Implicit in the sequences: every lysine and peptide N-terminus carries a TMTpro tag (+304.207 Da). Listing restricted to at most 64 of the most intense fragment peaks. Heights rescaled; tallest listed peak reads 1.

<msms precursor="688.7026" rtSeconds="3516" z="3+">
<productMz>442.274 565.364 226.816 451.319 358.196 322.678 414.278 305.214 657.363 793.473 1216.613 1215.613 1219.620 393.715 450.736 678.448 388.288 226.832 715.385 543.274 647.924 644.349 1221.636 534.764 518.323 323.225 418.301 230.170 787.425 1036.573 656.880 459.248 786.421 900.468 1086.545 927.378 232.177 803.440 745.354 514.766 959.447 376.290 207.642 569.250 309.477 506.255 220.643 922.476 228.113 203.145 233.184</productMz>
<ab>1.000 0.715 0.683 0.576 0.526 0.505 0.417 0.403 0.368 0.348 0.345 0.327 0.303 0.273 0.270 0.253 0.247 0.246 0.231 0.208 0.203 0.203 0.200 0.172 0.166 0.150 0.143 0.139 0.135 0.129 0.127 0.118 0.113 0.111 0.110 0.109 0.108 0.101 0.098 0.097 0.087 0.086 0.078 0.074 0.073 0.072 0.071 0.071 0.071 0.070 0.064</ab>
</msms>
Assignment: HW[+15.9949]AANQGWDLNK
Match probability: 90%
Elemental formula: C81[13C]14H140N22[15N]4O25 | Theoretical neutral mass: 2063.0834 Da | Precursor error: +1.2 ppm | Matched intensity: 56% | Bonds covered: 11 of 11 | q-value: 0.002
Fragment assignments: 305.21 [intact tag], 322.68 [b2 2+], 358.20 [b3 2+], 393.72 [b4 2+], 414.28 [a1], 442.27 [b1], 450.74 [b5 2+], 451.32 [y1], 506.26 [b6-NH3 2+], 514.77 [b6 2+], 534.76 [b7-NH3 2+], 543.27 [b7 2+], 565.36 [y2], 644.35 [b2], 678.45 [y3], 715.39 [b3], 786.42 [b4], 793.47 [y4], 900.47 [b5], 1036.57 [y6]

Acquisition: Digestion: trypsin. Source instrument: Orbitrap Fusion Lumos.